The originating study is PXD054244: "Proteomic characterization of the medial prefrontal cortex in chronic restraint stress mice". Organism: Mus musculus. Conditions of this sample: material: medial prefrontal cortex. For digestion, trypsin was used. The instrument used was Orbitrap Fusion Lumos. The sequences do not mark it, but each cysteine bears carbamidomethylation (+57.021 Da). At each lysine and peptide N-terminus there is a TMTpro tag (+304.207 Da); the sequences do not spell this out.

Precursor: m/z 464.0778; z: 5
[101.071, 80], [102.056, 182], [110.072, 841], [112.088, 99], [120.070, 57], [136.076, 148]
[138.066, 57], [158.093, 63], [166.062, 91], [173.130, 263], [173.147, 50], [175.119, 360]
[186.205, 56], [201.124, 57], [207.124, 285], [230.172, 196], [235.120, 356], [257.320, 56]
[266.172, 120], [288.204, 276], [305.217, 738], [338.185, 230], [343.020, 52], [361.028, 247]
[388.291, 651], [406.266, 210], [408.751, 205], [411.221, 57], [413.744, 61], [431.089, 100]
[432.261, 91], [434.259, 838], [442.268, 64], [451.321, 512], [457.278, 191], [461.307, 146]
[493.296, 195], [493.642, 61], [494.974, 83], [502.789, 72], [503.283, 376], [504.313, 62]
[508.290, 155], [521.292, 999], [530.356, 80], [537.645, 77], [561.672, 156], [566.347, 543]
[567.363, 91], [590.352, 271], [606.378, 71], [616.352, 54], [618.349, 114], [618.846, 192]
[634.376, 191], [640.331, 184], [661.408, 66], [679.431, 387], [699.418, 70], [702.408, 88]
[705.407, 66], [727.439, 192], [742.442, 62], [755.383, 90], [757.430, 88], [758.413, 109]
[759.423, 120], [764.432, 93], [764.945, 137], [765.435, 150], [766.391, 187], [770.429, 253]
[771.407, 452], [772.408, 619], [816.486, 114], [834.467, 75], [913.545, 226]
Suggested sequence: ESIAEHKPHIDK [firm]
Chemical formula: C85[13C]21H173N21[15N]6O29; Calculated mass: 2315.3419 Da; Precursor mass error: +4.6 ppm; Bond coverage: 10 of 11; Source protein: Microtubule-actin cross-linking factor 1, isoforms 6/7 (Macf1, Q69ZZ9); Residues: 1750-1761; Taxon: Mus musculus; Precursor neutral mass: 2315.353 Da
Annotated peaks: y1+ = 451.321 | y2+ = 566.347 | y3+ = 679.431 | y4+ = 816.486 | y4++ = 408.751 | y5+ = 913.545 | y5++ = 457.278 | y7+++ = 494.974 | y9+++ = 561.672 | b1+ = 434.259 | b2+ = 521.292 | b3+ = 634.376 | b4+ = 705.407 | b5+ = 834.467 | b7++ = 702.408 | b2-H2O+ = 503.283 | b3-H2O+ = 616.352 | a1+ = 406.266 | a2+ = 493.296 | a3+ = 606.378 | int. SI-CO = 173.130 | int. SI = 201.124 | int. PH-CO = 207.124 | int. PH = 235.120 | int. EHK = 699.418 | imm E = 102.056 | imm H = 110.072 | cleaved tag = 305.217